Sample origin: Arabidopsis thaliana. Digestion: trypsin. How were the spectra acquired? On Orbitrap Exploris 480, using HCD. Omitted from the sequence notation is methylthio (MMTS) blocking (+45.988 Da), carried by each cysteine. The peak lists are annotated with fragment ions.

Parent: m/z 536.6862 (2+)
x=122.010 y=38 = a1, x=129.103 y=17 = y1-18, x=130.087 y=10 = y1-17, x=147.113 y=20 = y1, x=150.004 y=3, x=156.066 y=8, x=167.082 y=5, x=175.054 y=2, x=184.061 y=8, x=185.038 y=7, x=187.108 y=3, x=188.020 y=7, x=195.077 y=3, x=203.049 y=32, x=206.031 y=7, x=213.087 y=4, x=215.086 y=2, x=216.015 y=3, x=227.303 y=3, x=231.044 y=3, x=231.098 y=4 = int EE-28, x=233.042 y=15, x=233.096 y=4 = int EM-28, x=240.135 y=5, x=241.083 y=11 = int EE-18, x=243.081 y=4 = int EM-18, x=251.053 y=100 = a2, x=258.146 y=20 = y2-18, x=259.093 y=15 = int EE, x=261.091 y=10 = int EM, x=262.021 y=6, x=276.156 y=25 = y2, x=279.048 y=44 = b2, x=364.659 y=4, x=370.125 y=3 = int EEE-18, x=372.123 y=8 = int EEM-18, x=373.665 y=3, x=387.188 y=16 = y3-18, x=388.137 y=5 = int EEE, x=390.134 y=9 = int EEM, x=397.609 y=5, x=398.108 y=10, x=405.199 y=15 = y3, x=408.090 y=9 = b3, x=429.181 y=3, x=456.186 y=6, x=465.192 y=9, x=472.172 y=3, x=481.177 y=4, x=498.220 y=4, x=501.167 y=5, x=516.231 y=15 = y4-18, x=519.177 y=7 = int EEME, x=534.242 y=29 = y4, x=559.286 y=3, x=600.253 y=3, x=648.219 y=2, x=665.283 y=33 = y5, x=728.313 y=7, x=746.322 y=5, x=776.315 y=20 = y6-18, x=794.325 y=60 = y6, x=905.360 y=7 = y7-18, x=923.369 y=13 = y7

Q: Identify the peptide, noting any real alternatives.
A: CEEMEEEK
Estimated confidence: very high, 99%

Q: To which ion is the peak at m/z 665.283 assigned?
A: The peak at m/z 665.283 is assigned to y5, which represents the last 5 residues (MEEEK), charge 1+.

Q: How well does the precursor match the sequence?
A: Using the theoretical m/z of 536.6852, one obtains an error of +1.8 ppm.